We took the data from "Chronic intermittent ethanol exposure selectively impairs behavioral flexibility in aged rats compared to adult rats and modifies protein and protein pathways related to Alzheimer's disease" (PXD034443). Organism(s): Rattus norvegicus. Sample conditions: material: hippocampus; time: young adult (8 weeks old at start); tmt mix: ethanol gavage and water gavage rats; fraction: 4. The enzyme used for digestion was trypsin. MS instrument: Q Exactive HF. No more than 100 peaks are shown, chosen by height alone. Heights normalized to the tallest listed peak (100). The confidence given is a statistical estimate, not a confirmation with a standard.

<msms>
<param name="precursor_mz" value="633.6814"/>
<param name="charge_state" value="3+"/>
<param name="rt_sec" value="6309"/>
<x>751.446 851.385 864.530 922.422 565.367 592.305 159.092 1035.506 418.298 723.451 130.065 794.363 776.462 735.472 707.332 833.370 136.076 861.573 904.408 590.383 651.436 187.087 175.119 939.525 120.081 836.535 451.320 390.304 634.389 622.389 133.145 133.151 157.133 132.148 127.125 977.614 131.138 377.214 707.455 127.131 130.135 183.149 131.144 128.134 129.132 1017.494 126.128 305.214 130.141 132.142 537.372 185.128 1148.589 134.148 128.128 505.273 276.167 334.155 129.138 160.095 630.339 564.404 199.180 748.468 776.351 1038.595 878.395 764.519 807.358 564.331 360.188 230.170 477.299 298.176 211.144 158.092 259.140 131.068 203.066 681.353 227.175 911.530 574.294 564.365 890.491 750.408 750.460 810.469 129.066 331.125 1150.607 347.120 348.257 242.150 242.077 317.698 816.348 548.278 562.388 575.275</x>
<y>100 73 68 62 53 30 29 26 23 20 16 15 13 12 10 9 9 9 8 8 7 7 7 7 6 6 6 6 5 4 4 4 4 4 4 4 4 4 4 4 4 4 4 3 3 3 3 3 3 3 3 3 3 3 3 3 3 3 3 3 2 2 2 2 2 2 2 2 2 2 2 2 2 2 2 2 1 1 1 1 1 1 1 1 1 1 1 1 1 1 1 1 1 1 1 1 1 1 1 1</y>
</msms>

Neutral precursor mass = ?
Applying (m/z − 1.00728) × 3 yields 1898.022 Da.

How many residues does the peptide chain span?
14 residues long.

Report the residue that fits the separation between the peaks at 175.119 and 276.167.
Peak-to-peak difference 101.048; matches threonine (T), residue mass 101.048.

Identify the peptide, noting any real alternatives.
[+304.2071]-IFWLLAGSDSQTTR
Assignment confidence: 99%

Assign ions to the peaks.
120.08 [immonium F], 126.13 [reporter ion], 127.13 [reporter ion], 127.13 [reporter ion], 128.13 [reporter ion], 128.13 [reporter ion], 129.07 [int(AG)], 129.13 [reporter ion], 129.14 [reporter ion], 130.14 [reporter ion], 130.14 [reporter ion], 131.14 [reporter ion], 131.14 [reporter ion], 132.14 [reporter ion], 132.15 [reporter ion], 133.15 [reporter ion], 133.15 [reporter ion], 134.15 [reporter ion], 157.13 [int(LA-28)], 158.09 [y1-17], 159.09 [immonium W], 160.10 [immonium W+i], 175.12 [y1], 185.13 [int(LA)], 199.18 [int(LL-28)], 203.07 [int(SD)], 227.18 [int(LL)], 242.15 [int(LAG)], 259.14 [y2-17], 276.17 [y2], 305.21 [tag ion], 331.13 [int(DSQ)], 334.16 [int(FW)], 347.12 [int(GSDS)], 360.19 [y3-17], 377.21 [y3], 390.30 [a1], 418.30 [b1], 505.27 [y4], 537.37 [a2], 565.37 [b2], 574.29 [y5-18], 575.28 [y5-17], 592.31 [y5], 707.33 [y6], 723.45 [a3], 751.45 [b3], 776.35 [y7-18], 794.36 [y7], 833.37 [y8-18], 836.54 [a4], 851.39 [y8], 864.53 [b4], 904.41 [y9-18], 922.42 [y9], 977.61 [b5], 1017.49 [y10-18], 1035.51 [y10], 1148.59 [y11]
Probably mixed in: [+304.2071]-ATLWYVPLSLK[+304.2071]/3 at m/z 633.72, with 451.32 [y1], 477.30 [b2], 564.40 [y2], 590.38 [b3], 651.44 [y3], 764.52 [y4], 776.46 [b4], 861.57 [y5], 939.53 [b5], 1038.60 [b6]